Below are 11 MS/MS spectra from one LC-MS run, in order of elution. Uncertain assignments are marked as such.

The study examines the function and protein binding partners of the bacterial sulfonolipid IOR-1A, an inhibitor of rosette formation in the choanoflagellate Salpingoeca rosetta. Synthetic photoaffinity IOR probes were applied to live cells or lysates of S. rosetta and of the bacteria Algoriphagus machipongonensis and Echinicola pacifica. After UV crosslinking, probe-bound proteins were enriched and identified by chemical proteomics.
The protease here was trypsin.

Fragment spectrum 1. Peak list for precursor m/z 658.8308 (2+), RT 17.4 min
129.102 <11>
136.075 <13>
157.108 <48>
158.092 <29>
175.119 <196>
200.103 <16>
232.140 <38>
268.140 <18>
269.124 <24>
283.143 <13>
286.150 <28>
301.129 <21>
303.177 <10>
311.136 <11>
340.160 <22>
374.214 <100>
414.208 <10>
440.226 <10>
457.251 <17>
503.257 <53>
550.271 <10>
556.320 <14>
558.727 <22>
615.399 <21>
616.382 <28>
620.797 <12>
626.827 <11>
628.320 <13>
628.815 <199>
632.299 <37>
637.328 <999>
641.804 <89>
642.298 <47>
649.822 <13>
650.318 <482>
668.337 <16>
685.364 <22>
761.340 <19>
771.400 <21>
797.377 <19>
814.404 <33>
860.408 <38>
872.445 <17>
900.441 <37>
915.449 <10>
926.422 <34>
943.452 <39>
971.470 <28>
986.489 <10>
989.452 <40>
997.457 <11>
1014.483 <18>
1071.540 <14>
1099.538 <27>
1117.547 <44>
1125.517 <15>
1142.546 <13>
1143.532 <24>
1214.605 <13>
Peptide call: RK(+43.01)EVEEEAQR (likely, 70%); alternatively (+43.01)-RKEVEEEAQR (long shot, 20%)
Precursor neutral mass: 1315.647 Da
Peak identities (top candidate):
157.108 y1-H2O
158.092 y1-NH3
175.119 y1
200.103 AQ internal
286.150 y2-NH3
303.177 y2
374.214 y3
440.226 b3-NH3
457.251 b3
503.257 y4
556.320 b4
632.299 y5
649.822 prec-H2O++
650.318 prec-NH3++
668.337 b5-NH3
685.364 b5
761.340 y6
797.377 b6-NH3
814.404 b6
860.408 y7
915.449 a7
926.422 b7-NH3
943.452 b7
986.489 a8
989.452 y8
997.457 b8-NH3
1014.483 b8
1125.517 b9-NH3
1142.546 b9
1143.532 y9-NH3

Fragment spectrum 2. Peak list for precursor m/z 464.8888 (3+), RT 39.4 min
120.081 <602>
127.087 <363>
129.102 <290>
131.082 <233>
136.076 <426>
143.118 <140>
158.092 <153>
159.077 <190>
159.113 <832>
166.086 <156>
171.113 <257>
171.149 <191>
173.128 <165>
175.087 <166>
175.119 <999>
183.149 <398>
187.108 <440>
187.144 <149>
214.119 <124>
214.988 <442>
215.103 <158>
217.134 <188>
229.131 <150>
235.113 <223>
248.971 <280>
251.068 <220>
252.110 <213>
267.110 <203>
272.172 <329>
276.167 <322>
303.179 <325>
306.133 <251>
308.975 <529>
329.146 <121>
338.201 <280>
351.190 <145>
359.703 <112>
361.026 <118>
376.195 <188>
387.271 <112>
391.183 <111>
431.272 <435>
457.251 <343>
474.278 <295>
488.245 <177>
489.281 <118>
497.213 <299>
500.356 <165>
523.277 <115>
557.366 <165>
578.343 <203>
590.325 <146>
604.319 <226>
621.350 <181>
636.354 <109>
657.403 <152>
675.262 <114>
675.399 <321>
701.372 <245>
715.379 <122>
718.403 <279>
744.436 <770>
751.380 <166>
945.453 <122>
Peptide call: M(+15.99)FEHNPFK(+43.01)QR (very likely, 85%); alternatively something else (long shot, 15%)
Mods: oxidation on M1 and carbamylation on K8
Elemental formula: C61H89N19O17S
Intensity explained: 27%
Backbone bonds with an ion: 5 of 9
Precursor neutral mass: 1391.645 Da
Peak identities:
120.081 imm F
158.092 y1-NH3
175.119 y1
229.131 y3-NH3++
303.179 y2
351.190 y5-NH3++
359.703 y5++
457.251 y3-NH3
474.278 y3
497.213 b4-CH4SO
604.319 y4-NH3
621.350 y4
675.262 b5
701.372 y5-NH3
718.403 y5

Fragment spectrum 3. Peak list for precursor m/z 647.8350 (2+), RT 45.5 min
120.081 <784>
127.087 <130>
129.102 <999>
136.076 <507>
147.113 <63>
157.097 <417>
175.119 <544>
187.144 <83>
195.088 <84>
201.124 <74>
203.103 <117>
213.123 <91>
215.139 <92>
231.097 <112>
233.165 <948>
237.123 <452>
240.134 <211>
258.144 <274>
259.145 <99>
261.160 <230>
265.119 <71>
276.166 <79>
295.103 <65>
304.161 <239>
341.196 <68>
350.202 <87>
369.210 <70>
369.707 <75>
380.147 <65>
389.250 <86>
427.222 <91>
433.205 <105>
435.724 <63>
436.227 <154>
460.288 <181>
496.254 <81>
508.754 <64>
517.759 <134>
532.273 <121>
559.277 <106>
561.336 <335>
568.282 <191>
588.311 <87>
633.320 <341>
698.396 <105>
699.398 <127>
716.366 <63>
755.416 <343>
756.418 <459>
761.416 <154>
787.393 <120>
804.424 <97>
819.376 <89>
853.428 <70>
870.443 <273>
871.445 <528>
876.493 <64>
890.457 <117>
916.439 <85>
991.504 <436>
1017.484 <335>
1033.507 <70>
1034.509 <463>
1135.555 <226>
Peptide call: FITEK(+43.01)TVEER (toss-up, 45%); alternatively something else (toss-up, 55%)
Precursor neutral mass: 1293.655 Da
Peak identities:
120.081 imm F
175.119 y1
233.165 a2
261.160 b2
304.161 y2
433.205 y3
496.254 b8++
508.754 y8-H2O++
517.759 y8++
532.273 y4
633.320 y5
787.393 y6-NH3
804.424 y6
916.439 y7-NH3
991.504 b8
1017.484 y8-NH3
1034.509 y8

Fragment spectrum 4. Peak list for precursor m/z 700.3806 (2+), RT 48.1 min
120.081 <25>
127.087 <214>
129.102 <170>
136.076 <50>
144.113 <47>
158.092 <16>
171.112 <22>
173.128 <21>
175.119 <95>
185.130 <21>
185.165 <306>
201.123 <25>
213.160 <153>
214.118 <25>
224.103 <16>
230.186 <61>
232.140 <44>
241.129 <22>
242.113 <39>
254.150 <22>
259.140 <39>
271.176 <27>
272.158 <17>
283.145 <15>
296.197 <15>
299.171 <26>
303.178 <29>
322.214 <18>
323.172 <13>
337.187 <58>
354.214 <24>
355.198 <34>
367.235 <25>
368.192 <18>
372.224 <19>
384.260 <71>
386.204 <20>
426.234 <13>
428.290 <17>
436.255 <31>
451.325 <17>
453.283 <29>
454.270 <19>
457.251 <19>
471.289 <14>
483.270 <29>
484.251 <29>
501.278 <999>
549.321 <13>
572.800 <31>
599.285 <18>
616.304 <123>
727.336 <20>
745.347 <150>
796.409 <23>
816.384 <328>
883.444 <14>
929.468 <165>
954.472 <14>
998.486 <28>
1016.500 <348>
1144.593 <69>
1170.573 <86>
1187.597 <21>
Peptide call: LVK(+43.01)SLAEDPTAGR (very likely, 90%)
Mods: carbamylation on K3
Elemental formula: C59H102N18O21
Intensity explained: 73%
Backbone bonds with an ion: 10 of 12
Precursor neutral mass: 1398.747 Da
Peak identities:
158.092 y1-NH3
173.128 SL-CO internal
175.119 y1
185.130 LA internal
185.165 a2
201.123 SL internal
213.160 b2
232.140 y2
241.129 K(+43.01)S-H2O internal
259.140 K(+43.01)S internal
271.176 VK(+43.01) internal
303.178 y3
354.214 K(+43.01)SL-H2O internal
367.235 b3-NH3
372.224 K(+43.01)SL internal
384.260 b3
453.283 b4-H2O
454.270 b4-NH3
471.289 b4
483.270 y5-H2O
484.251 y5-NH3
501.278 y5
616.304 y6
727.336 y7-H2O
745.347 y7
816.384 y8
929.468 y9
998.486 y10-H2O
1016.500 y10
1170.573 y11-NH3
1187.597 y11

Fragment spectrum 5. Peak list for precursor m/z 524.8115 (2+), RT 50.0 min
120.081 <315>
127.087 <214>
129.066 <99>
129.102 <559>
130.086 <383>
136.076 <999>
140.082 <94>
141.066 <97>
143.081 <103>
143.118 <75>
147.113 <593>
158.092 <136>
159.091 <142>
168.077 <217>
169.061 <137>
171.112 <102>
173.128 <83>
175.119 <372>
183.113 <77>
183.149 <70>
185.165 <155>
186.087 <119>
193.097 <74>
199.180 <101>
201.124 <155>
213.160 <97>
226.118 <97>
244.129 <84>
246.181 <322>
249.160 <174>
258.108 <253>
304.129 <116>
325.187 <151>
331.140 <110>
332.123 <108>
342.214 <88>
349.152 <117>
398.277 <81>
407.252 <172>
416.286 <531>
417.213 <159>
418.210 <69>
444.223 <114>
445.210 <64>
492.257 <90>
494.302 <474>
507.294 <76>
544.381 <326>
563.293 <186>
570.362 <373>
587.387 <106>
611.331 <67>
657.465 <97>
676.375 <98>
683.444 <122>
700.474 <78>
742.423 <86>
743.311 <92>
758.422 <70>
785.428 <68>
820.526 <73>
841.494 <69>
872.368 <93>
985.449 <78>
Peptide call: QGYIK(+43.01)GLVK (very likely, 90%)
Mods: carbamylation on K5
Elemental formula: C48H81N13O13
Intensity explained: 53%
Backbone bonds with an ion: 6 of 8
Precursor neutral mass: 1047.608 Da
Peak identities:
129.102 y1-H2O
130.086 y1-NH3
136.076 imm Y
143.118 GL-CO internal
147.113 y1
158.092 a2
168.077 b2-H2O
169.061 b2-NH3
171.112 GL internal
185.165 LV-CO internal
186.087 b2
213.160 LV internal
246.181 y2
331.140 b3-H2O
332.123 b3-NH3
342.214 IK(+43.01)G internal
349.152 b3
398.277 y4-H2O
416.286 y4
444.223 b4-H2O
445.210 b4-NH3
570.362 y5-NH3
587.387 y5
683.444 y6-NH3
700.474 y6
785.428 b7-H2O

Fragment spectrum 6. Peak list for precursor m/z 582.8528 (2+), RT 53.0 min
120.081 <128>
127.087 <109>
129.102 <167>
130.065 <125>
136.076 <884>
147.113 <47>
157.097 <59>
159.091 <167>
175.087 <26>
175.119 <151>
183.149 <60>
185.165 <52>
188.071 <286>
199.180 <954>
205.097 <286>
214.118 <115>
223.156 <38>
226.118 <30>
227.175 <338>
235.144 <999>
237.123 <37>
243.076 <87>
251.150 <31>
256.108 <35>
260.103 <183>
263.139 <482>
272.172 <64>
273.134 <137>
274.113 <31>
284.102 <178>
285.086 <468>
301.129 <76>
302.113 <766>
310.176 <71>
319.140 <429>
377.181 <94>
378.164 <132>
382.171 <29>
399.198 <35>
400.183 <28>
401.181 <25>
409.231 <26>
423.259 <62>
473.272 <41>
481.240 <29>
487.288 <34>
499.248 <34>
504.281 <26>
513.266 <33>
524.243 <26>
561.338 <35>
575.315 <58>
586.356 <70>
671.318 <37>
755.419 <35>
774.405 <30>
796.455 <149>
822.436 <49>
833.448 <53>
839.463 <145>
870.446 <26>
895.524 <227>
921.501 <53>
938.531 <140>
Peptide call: LIVGSTK(+43.01)IYK (likely, 70%); alternatively something else (long shot, 30%)
Precursor neutral mass: 1163.691 Da
Peak identities:
129.102 y1-H2O
136.076 imm Y
147.113 y1
199.180 a2
227.175 b2
310.176 y2
423.259 y3
473.272 STK(+43.01)I internal
822.436 y7-NH3
839.463 y7
921.501 y8-NH3
938.531 y8

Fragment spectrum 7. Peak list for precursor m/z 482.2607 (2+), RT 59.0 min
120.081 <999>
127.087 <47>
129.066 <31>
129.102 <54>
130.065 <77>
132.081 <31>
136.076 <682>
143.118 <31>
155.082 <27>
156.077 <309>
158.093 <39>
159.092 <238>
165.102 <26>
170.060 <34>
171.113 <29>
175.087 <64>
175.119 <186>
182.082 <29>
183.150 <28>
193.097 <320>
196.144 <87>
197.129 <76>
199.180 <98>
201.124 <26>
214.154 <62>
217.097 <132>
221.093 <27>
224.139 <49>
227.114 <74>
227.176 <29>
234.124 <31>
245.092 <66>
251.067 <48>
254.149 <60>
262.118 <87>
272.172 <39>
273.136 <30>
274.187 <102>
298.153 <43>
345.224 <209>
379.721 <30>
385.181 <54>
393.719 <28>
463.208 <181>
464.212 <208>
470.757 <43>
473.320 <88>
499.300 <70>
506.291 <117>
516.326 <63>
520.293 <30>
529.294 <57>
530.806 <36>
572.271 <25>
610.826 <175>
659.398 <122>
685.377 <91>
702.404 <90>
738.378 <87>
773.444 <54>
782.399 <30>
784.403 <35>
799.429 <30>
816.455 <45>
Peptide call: FNWK(+43.01)GLR (very likely, 90%)
Mods: carbamylation on K4
Elemental formula: C45H66N14O10
Intensity explained: 34%
Backbone bonds with an ion: 4 of 6
Precursor neutral mass: 962.507 Da
Peak identities:
120.081 imm F
158.093 y1-NH3
159.092 imm W
175.119 y1
234.124 a2
245.092 b2-NH3
262.118 b2
345.224 y3
499.300 y4-NH3
516.326 y4
685.377 y5-NH3
702.404 y5

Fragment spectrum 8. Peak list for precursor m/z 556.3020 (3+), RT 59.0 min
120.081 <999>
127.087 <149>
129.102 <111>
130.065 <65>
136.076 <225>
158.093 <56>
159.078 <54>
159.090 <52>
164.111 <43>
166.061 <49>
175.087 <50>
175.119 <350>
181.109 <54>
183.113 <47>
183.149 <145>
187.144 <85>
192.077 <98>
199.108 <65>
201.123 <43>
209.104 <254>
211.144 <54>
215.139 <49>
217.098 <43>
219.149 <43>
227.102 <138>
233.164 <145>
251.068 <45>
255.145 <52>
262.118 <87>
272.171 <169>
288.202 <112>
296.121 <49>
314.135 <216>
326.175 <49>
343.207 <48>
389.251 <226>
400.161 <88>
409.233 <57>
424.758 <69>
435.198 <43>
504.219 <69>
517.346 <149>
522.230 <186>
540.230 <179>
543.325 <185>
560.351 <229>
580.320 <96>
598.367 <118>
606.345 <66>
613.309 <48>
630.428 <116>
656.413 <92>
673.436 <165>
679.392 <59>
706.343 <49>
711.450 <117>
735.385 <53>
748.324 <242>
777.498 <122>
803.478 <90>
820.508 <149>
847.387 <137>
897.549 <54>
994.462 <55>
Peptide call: AHPESPEVFIK(+43.01)TIR (very likely, 90%)
Mods: carbamylation on K11
Elemental formula: C75H119N21O22
Intensity explained: 59%
Backbone bonds with an ion: 10 of 13
Precursor neutral mass: 1665.884 Da
Peak identities:
120.081 imm F
158.093 y1-NH3
175.119 y1
181.109 a2
187.144 TI-CO internal
199.108 PE-CO internal
209.104 b2
215.139 TI internal
227.102 PE internal
288.202 y2
296.121 PES-H2O internal
314.135 PES internal
389.251 y3
435.198 b4
504.219 b5-H2O
522.230 b5
540.230 PESPE internal
543.325 y4-NH3
560.351 y4
656.413 y5-NH3
673.436 y5
748.324 b7
803.478 y6-NH3
820.508 y6
847.387 b8
994.462 b9

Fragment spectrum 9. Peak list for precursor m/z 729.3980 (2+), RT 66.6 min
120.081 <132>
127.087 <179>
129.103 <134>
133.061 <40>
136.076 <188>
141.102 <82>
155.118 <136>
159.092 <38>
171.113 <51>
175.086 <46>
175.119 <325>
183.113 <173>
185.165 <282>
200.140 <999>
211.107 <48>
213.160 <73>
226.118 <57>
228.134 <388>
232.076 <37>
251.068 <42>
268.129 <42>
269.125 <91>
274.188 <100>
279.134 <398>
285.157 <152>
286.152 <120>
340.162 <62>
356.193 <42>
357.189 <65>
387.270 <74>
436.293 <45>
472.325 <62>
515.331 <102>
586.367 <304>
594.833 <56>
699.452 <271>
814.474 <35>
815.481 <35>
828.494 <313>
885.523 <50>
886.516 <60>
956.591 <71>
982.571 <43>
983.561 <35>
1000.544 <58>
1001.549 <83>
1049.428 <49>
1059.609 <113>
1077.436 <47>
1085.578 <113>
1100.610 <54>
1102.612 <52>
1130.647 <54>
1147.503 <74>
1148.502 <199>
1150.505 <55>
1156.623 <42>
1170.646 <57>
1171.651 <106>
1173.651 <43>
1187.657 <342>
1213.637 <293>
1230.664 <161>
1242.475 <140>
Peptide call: NIGACK[+43.0058]EIAQIVR (toss-up, 40%); alternatively something else (toss-up, 60%)
Precursor neutral mass: 1456.781 Da
Peak identities:
171.113 IG internal
175.119 y1
185.165 IV-CO internal
200.140 a2
211.107 b2-NH3
213.160 IV internal
228.134 b2
232.076 GAC internal
268.129 b3-NH3
274.188 y2
285.157 b3
356.193 b4
387.270 y3
515.331 y4
586.367 y5
699.452 y6
828.494 y7
982.571 y8-NH3
1085.578 y9-NH3
1102.612 y9
1156.623 y10-NH3
1173.651 y10
1213.637 y11-NH3
1230.664 y11

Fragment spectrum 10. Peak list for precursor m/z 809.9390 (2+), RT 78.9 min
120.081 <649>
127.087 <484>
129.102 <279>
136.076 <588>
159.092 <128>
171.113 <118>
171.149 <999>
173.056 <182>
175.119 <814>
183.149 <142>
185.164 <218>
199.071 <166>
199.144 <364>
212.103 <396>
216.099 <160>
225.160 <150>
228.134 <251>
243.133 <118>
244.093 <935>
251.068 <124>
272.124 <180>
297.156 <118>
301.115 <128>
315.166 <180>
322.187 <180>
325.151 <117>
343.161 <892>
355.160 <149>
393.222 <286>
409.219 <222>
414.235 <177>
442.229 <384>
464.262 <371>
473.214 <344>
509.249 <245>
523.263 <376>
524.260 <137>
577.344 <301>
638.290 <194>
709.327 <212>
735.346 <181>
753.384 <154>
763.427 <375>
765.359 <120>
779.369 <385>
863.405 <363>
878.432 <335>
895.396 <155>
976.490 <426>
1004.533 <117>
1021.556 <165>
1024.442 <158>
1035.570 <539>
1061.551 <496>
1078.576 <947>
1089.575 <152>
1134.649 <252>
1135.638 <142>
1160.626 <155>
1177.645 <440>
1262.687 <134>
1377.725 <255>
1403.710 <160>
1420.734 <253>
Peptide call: VVDGAVGSK(+43.01)WLAAFR (very likely, 90%)
Mods: carbamylation on K9
Elemental formula: C74H115N21O20
Intensity explained: 53%
Backbone bonds with an ion: 10 of 14
Precursor neutral mass: 1617.863 Da
Peak identities:
120.081 imm F
159.092 imm W
171.149 a2
175.119 y1
199.144 b2
228.134 GAV internal
244.093 DGA internal
272.124 VDG internal
315.166 AVGS internal
322.187 y2
343.161 VDGA internal
393.222 y3
414.235 a5
442.229 b5
464.262 y4
577.344 y5
763.427 y6
1004.533 y8-NH3
1021.556 y8
1061.551 y9-NH3
1078.576 y9
1160.626 y10-NH3
1177.645 y10
1403.710 y13-NH3
1420.734 y13

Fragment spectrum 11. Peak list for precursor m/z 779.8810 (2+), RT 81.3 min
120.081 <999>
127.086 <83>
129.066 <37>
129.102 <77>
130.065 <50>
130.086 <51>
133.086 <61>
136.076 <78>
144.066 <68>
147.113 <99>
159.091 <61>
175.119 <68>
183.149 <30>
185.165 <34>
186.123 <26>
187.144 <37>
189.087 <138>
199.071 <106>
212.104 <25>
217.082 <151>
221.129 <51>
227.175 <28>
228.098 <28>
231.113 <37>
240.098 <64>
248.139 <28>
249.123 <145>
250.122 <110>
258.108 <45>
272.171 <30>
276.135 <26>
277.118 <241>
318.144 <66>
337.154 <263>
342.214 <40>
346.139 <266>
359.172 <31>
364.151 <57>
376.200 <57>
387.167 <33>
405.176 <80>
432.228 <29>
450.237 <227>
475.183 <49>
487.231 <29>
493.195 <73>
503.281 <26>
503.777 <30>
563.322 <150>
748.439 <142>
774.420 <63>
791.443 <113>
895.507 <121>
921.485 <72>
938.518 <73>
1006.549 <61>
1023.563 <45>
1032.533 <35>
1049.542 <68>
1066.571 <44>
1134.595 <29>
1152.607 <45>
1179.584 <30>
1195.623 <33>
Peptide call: DTFEQFGK[+43.0058]ILSCK (toss-up, 40%); alternatively something else (toss-up, 60%)
Precursor neutral mass: 1557.747 Da
Peak identities:
120.081 imm F
129.102 y1-H2O
130.086 y1-NH3
147.113 y1
189.087 a2
199.071 b2-H2O
217.082 b2
221.129 TF-CO internal
227.175 IL internal
231.113 TF-H2O internal
240.098 EQ-H2O internal
248.139 QF-CO internal
249.123 TF internal
250.122 y2
258.108 EQ internal
276.135 QF internal
277.118 FE internal
337.154 y3
342.214 GK[+43.0058]I internal
346.139 b3-H2O
364.151 b3
376.200 FGK[+43.0058] internal
387.167 FEQ-H2O internal
405.176 FEQ internal
432.228 y4-H2O
450.237 y4
475.183 b4-H2O
493.195 b4
563.322 y5
774.420 y7-NH3
791.443 y7
921.485 y8-NH3
938.518 y8
1049.542 y9-NH3
1066.571 y9
1195.623 y10